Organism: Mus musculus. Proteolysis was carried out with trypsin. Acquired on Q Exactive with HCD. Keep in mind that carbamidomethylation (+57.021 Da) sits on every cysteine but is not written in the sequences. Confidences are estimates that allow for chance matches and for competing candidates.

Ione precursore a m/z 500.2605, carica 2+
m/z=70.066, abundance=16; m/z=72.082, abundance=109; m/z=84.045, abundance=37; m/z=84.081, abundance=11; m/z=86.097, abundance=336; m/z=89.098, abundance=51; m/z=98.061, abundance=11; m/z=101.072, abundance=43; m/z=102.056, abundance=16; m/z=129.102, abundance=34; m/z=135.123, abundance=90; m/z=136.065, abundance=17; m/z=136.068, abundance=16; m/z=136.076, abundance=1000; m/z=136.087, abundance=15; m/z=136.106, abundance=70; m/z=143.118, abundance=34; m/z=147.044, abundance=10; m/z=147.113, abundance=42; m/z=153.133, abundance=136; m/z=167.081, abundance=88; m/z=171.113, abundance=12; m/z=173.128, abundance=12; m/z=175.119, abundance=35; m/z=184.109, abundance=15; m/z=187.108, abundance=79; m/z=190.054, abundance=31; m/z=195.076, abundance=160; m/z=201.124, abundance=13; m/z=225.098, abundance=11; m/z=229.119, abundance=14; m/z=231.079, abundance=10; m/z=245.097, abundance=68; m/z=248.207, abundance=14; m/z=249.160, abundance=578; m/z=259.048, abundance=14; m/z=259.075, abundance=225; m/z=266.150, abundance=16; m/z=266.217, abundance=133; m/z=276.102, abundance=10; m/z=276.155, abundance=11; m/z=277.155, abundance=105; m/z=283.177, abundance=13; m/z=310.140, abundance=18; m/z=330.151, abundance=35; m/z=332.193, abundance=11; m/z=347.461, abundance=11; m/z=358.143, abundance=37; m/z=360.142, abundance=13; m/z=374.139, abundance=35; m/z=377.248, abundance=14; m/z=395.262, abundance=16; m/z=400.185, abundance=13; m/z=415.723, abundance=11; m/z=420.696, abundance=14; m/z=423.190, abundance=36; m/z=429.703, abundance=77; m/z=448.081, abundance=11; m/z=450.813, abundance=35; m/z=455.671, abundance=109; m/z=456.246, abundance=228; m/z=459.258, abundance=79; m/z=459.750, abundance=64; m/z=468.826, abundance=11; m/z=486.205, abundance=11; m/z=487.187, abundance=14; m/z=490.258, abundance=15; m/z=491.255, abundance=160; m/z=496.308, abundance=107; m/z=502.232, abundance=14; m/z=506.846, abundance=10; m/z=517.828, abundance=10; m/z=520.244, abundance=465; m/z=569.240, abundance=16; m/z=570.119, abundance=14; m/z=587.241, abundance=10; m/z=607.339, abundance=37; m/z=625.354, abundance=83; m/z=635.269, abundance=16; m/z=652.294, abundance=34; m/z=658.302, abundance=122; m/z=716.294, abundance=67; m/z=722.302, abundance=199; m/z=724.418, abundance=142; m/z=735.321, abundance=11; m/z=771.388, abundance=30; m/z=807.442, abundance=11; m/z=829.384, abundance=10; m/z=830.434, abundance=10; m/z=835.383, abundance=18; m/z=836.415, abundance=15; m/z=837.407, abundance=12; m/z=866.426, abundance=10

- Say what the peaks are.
  y1 153.133, y2 266.217, y3 395.262, y4 496.308, y5 625.354, y6 724.418, b2 276.102, y1-H2O 135.123, y1-NH3 136.106, y2-H2O 248.207, y3-H2O 377.248, y5-H2O 607.339, b2-NH3 259.075, b3-NH3 358.143, b4-H2O 486.205, b4-NH3 487.187, b5-H2O 587.241, b6-H2O 716.294, b7-H2O 829.384, a1 101.072, precursor-H2O^2+ 491.255, int. ETE 360.142, imm V 72.082, imm E-H2O 84.045, imm L/I 86.097, imm E 102.056

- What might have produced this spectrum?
  QM(ox)VETELK(+6)
ID confidence: very strong

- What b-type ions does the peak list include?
  b2.

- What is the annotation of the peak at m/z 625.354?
  The ion y5 accounts for m/z 625.354: the last 5 residues (ETELK), charge 1+.

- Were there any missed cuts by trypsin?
  No, none.

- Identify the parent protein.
  14-3-3 protein epsilon (Ywhae, P62259), residues 87 to 94.